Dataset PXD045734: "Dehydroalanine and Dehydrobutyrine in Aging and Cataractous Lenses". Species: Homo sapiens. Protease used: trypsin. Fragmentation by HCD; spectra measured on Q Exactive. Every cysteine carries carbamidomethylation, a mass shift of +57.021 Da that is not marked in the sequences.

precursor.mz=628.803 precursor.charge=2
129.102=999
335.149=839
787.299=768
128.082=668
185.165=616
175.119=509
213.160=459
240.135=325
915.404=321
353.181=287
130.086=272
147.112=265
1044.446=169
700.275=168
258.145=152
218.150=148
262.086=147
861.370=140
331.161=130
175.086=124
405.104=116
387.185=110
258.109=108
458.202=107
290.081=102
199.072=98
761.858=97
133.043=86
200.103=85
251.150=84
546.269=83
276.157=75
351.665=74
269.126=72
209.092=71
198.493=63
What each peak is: 175.12 [y1+ +R] | 335.15 [y2+ +C] | 700.28 [y5+ +SYD] | 787.30 [y6+ +S] | 915.40 [y7+ +K] | 458.20 [y7++] | 1044.45 [y8+ +E] | 213.16 [b2+ +VL] | 185.17 [a2+] | 240.14 [int EK-H2O] | 258.15 [int EK] | 133.04 [C(cam) immonium]
Best match: VLEKSSYDCR
P(correct): 0.99
PTMs: only the fixed ones | Explained intensity: 51% | Backbone bonds with an ion: 6 of 9 | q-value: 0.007 | Species: Homo sapiens | Precursor neutral mass: 1255.591 Da | Residues whose order the peaks leave open: V1-L2, S6-D8